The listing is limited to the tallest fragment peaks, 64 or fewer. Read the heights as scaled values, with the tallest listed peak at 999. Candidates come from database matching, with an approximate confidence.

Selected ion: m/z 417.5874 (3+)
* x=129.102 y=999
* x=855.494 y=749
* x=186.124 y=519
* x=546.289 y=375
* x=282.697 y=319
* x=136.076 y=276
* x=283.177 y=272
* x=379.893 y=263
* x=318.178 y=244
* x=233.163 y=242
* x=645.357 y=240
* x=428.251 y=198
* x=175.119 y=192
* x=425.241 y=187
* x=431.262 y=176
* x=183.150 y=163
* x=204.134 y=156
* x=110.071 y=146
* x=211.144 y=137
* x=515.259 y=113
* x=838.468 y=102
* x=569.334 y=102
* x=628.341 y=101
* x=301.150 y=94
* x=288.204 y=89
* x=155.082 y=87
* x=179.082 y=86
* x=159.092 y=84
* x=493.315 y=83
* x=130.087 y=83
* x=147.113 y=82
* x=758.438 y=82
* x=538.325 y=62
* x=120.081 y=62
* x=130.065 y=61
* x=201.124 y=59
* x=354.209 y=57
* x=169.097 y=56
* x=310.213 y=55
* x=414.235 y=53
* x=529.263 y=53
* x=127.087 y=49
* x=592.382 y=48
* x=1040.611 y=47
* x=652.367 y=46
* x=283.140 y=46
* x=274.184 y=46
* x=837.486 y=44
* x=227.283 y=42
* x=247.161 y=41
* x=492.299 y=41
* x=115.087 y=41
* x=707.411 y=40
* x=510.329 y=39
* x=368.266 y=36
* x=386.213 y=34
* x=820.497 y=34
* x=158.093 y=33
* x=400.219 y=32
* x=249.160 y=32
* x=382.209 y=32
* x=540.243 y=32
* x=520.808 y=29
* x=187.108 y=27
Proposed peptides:
* LPGKPLVDINGK - near certain, 99%
PTMs: none | Elemental formula: C57H99N15O16 | Calculated monoisotopic mass: 1249.7394 Da | Error: +0.8 ppm | Cleavages seen: 11 of 11
Fragment assignments: 127.087: int. PG-CO; 129.102: y1-H2O; 130.087: y1-NH3; 147.113: y1; 155.082: int. PG; 183.150: a2; 186.124: y2-H2O; 187.108: y2-NH3; 204.134: y2; 211.144: b2; 247.161: b5^2; 283.177: int. PGK; 301.150: y3-NH3; 310.213: int. PLV; 318.178: y3; 379.893: y11^3; 414.235: y4-NH3; 425.241: int. PLVD; 428.251: y8^2; 431.262: y4; 492.299: y9^2; 493.315: b5; 520.808: y10^2; 529.263: y5-NH3; 538.325: int. PLVDI; 546.289: y5; 569.334: y11^2; 592.382: int. PGKPLV; 645.357: y6; 652.367: int. PLVDIN; 758.438: y7; 820.497: b8; 837.486: y8-H2O; 838.468: y8-NH3; 855.494: y8; 1040.611: y10

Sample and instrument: The protease used was trypsin. Dissociation method: HCD.